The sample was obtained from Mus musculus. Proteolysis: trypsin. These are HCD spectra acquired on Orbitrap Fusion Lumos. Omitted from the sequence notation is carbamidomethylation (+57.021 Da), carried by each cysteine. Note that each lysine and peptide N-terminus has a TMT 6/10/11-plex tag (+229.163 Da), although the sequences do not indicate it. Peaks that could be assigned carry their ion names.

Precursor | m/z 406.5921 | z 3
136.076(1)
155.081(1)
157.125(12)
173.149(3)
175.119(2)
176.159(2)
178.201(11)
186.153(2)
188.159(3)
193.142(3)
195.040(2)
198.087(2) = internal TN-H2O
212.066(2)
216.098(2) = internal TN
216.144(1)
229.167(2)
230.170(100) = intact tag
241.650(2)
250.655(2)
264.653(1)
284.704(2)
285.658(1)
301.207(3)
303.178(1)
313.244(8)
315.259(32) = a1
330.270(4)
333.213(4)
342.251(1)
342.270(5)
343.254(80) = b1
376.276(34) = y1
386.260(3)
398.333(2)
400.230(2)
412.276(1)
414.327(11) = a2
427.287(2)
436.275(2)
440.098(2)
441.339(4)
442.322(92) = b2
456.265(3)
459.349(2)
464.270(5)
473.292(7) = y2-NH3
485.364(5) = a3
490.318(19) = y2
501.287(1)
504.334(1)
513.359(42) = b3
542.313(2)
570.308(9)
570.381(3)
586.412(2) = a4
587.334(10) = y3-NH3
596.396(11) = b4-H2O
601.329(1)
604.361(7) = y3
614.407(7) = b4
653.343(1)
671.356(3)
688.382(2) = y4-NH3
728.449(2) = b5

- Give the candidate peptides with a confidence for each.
  IVATNNK
Conf.: very high
Alternatives: none close

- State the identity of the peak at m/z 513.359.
  m/z 513.359 is identified as b3, representing the first 3 residues (IVA), charge 1+.

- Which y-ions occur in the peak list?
  y1, y2 and y3.

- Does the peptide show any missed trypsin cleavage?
  No missed sites.

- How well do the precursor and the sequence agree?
  Taking 406.5921 as the calculated m/z, the error equals 0.0 ppm.